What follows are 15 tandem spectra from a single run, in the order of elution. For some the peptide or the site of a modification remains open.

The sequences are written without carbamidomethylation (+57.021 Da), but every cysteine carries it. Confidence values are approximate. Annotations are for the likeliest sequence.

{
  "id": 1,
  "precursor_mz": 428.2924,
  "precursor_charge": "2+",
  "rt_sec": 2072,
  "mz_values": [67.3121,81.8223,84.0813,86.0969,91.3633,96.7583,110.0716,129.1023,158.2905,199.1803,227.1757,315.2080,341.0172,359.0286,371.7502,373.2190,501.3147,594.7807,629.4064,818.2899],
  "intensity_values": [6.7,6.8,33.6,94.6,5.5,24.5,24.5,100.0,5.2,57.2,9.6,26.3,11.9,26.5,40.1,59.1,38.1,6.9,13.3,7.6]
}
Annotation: {"86.10": "imm. L/I", "373.22": "y_3", "199.18": "a_2", "371.75": "y_6²⁺", "501.31": "y_4", "84.08": "imm. K-NH3", "315.21": "y_5²⁺", "629.41": "y_5", "227.18": "b_2"}
Top hit: ILKKPTR
Probability: 0.80

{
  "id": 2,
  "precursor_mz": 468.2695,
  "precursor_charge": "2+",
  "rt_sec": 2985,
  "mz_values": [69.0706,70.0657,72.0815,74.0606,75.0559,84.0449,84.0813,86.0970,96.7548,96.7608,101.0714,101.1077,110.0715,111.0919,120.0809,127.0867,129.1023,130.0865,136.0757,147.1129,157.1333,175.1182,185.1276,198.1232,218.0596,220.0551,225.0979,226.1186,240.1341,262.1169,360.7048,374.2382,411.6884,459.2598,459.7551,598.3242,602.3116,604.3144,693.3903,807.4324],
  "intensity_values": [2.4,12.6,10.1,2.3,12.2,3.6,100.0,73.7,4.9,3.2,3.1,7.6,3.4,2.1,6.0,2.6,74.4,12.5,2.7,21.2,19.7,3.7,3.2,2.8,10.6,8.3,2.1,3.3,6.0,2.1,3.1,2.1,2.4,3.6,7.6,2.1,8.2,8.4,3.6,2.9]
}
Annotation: {"84.08": "imm. K-NH3", "129.10": "y_1-H2O", "86.10": "imm. L/I", "147.11": "y_1", "130.09": "y_1-NH3", "101.11": "a_1", "459.76": "p-NH3²⁺", "120.08": "imm. F", "459.26": "p-H2O²⁺", "693.39": "y_6", "226.12": "b_2-NH3", "807.43": "y_7", "74.06": "imm. T", "374.24": "y_3"}
Top hit: KNATFNIK
Probability: 0.75

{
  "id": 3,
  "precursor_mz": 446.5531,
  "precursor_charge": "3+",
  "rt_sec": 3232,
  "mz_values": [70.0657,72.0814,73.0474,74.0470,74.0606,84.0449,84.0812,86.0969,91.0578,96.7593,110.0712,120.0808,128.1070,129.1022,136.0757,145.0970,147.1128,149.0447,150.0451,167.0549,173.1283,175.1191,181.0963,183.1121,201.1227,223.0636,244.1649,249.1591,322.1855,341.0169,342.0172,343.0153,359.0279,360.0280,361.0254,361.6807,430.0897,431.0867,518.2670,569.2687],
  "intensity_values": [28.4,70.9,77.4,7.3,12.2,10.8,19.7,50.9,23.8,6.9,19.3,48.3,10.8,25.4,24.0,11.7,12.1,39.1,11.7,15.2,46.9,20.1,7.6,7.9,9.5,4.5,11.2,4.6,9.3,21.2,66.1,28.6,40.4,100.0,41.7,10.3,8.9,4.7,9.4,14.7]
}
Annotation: {"72.08": "imm. V", "120.08": "imm. F", "173.13": "a_2", "175.12": "y_1", "569.27": "y_10²⁺", "74.06": "imm. T", "244.16": "a_3", "84.04": "imm. E-H2O", "361.68": "y_5²⁺", "201.12": "b_2", "322.19": "y_2", "183.11": "b_2-H2O"}
Top hit: VTAGTADDREFR
Probability: 0.50

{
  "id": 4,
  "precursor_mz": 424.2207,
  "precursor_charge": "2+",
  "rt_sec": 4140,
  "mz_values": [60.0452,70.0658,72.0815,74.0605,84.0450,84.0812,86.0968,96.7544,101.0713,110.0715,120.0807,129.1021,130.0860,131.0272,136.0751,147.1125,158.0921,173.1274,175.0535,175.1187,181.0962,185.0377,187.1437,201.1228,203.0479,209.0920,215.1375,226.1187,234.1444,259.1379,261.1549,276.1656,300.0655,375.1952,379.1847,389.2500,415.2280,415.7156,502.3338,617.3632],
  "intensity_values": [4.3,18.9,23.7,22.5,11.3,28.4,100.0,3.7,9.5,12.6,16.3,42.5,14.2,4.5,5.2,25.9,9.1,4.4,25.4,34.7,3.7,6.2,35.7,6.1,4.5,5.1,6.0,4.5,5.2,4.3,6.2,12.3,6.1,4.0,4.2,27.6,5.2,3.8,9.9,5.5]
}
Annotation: none
Top hit: no confident match

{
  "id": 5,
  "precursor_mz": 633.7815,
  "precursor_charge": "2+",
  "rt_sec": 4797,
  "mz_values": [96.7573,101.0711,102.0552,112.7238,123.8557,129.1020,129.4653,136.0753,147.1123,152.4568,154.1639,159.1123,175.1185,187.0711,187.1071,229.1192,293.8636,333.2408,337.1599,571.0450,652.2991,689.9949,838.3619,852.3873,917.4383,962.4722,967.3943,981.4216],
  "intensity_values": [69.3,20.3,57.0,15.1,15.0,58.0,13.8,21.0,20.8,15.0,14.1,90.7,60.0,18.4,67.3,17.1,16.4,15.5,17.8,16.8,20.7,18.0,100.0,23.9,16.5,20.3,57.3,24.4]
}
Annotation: none
Top hit: no confident match

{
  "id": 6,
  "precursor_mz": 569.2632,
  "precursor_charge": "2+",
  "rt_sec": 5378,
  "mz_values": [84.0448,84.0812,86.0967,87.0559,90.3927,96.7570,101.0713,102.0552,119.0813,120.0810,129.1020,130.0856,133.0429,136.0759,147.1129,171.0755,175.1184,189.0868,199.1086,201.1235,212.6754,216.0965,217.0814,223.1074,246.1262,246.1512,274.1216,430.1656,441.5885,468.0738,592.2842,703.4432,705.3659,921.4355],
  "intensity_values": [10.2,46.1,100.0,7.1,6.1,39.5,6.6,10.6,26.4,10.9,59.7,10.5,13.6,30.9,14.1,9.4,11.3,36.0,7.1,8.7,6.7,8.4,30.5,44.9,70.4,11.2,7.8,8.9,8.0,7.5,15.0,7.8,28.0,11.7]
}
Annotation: {"86.10": "imm. L/I", "189.09": "a_2", "217.08": "b_2", "705.37": "y_6", "592.28": "y_5", "133.04": "imm. C(cam)", "921.44": "y_8", "175.12": "y_1", "102.06": "imm. E", "84.04": "imm. E-H2O"}
Top hit: SESELSIGCR
Probability: 0.65

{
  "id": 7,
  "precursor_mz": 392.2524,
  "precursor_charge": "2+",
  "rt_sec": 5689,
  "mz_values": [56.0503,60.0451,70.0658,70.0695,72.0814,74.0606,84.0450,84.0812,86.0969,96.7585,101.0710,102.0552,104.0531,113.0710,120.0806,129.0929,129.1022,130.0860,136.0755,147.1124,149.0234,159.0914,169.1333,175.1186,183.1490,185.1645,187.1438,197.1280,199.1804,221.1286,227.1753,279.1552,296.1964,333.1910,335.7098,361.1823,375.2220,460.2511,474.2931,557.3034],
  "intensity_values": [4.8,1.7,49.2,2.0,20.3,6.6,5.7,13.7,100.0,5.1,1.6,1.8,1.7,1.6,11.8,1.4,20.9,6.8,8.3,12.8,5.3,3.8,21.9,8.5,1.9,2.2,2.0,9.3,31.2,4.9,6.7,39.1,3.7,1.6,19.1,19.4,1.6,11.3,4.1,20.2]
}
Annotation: {"86.10": "imm. L/I", "70.07": "imm. P", "169.13": "internal-PV-CO", "129.10": "y_1-H2O", "72.08": "imm. V", "335.71": "y_6²⁺", "84.08": "imm. K-NH3", "147.11": "y_1", "197.13": "internal-PV", "130.09": "y_1-NH3", "84.05": "imm. E-H2O", "474.29": "y_4", "296.20": "internal-PVV", "183.15": "a_2", "102.06": "imm. E", "375.22": "y_3"}
Top hit: IPVVVEK
Probability: 0.50

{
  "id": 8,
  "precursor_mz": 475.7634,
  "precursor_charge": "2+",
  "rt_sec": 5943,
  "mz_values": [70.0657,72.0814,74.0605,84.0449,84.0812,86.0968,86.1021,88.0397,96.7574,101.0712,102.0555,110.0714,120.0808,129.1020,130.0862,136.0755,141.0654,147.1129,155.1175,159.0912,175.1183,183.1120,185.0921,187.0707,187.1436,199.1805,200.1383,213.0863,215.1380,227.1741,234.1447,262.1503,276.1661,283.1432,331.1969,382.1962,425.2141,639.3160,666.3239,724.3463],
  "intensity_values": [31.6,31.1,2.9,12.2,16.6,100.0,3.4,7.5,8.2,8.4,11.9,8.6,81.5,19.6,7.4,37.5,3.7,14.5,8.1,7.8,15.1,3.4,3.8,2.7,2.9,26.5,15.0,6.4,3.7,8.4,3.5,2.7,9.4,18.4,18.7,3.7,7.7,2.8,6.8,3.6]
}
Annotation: {"86.10": "imm. L/I", "136.08": "imm. Y", "70.07": "imm. P", "199.18": "a_2", "129.10": "y_1-H2O", "331.20": "y_3", "84.08": "imm. K-NH3", "147.11": "y_1", "84.04": "imm. E-H2O", "102.06": "imm. E", "227.17": "b_2", "130.09": "y_1-NH3", "185.09": "internal-PS", "724.35": "y_6", "234.14": "y_2", "74.06": "imm. T"}
Top hit: LLEYTPSK
Probability: 0.40

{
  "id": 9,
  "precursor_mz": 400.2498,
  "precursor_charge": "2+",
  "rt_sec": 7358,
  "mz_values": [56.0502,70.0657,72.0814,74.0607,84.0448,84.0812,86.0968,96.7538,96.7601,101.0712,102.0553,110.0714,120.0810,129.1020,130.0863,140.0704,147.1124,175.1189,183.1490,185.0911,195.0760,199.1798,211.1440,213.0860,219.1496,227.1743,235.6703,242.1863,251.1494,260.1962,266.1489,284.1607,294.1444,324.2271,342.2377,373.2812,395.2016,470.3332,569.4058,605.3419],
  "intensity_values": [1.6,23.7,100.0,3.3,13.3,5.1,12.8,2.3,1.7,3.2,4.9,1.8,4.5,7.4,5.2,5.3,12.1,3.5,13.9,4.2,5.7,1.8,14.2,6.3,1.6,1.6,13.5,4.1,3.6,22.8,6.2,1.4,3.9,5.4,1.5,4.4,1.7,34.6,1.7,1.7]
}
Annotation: {"72.08": "imm. V", "470.33": "y_4", "70.07": "imm. P", "260.20": "y_2", "211.14": "internal-PI", "183.15": "internal-PI-CO", "235.67": "y_4²⁺", "84.04": "imm. E-H2O", "86.10": "imm. L/I", "147.11": "y_1", "129.10": "y_1-H2O", "213.09": "b_2-H2O", "324.23": "internal-PIL", "130.09": "y_1-NH3", "84.08": "imm. K-NH3", "102.06": "a_1", "373.28": "y_3", "242.19": "y_2-H2O", "74.06": "imm. T", "199.18": "internal-IL-CO", "569.41": "y_5", "227.17": "internal-IL"}
Top hit: ETVPILK
Probability: 0.90
Precursor mass error: -0.1 ppm; Cleavages seen: 5 of 6; Protein match: phosphoenolpyruvate carboxykinase (GTP) (TRIADDRAFT_49773, B3RIR2); Residues: 87-93; Order not fixed by the main ion series: E1-T2

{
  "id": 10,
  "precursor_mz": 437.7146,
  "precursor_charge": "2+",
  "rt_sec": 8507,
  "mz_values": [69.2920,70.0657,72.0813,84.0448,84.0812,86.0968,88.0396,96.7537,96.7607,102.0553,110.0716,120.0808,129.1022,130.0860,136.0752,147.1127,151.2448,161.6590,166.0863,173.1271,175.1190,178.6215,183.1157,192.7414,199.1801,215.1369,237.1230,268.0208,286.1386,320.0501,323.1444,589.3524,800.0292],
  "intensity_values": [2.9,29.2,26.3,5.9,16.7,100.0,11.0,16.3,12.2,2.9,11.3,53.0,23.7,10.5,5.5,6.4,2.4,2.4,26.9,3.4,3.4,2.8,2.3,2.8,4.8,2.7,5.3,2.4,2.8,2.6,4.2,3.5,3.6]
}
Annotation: none
Top hit: unidentified

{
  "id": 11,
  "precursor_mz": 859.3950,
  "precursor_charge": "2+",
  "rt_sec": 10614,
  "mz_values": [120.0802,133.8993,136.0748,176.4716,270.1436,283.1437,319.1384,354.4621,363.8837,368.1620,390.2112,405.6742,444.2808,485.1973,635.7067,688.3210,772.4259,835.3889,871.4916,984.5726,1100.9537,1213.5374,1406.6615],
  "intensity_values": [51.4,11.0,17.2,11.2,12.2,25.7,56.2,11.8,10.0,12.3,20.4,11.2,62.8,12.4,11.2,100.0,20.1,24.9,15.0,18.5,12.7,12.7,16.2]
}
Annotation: none
Top hit: no reliable match

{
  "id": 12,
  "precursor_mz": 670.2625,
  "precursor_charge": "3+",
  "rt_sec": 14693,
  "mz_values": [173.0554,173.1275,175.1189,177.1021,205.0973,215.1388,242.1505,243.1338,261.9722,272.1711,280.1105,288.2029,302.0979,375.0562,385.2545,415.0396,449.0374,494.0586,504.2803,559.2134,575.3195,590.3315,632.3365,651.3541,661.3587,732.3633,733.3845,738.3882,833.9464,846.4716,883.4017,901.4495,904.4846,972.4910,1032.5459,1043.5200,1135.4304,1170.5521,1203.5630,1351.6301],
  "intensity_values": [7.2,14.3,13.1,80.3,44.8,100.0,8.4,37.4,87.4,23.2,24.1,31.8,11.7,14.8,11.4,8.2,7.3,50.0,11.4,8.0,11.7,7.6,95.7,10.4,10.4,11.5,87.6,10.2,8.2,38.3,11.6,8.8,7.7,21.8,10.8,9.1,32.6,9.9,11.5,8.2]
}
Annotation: none
Top hit: no peptide assigned
A peptide near this m/z would explain some peaks: LEGDEIFCAAYSHELPR, 3+, precursor 669.65. Ions: y_1 175.12, b_2 243.13, y_2 272.17, y_3 385.25, y_5 651.35, y_6 738.39, y_7 901.45, y_8 972.49, y_9 1043.52, y_10 1203.56

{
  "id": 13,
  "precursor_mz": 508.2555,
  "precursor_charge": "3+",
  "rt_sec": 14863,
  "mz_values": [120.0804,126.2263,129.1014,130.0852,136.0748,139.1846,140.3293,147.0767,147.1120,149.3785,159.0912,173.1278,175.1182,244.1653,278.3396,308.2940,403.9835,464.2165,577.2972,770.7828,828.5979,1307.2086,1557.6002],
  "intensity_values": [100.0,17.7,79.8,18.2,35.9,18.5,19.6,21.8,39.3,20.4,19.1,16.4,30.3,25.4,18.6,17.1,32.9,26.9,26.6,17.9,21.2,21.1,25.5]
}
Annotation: none
Top hit: unassigned

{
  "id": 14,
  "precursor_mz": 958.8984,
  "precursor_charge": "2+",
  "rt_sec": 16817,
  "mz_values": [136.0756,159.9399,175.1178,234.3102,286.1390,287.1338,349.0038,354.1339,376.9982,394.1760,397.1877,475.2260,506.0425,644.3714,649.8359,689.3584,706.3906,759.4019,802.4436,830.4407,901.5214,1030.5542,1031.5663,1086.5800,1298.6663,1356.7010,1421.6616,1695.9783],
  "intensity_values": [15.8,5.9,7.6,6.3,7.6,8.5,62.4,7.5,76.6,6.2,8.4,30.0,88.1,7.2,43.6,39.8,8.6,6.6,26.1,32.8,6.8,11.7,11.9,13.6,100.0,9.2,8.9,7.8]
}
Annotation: none
Top hit: no reliable match

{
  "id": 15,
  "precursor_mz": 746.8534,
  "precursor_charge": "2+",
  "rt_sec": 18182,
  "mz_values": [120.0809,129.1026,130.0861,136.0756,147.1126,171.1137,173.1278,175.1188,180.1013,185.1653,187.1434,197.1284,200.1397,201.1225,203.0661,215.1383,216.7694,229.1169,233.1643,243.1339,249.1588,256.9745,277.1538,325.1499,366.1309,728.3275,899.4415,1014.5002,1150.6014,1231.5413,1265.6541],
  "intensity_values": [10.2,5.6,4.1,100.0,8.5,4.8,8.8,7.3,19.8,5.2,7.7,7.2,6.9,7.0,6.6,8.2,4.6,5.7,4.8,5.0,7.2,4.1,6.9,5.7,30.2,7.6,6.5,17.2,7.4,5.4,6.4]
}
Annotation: none
Top hit: none found

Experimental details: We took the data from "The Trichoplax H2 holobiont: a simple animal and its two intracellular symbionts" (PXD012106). Organism(s): Trichoplax sp. H2. Sample details: material: whole animals. The proteins had been digested by trypsin. Spectra from Q Exactive, fragmentation method HCD.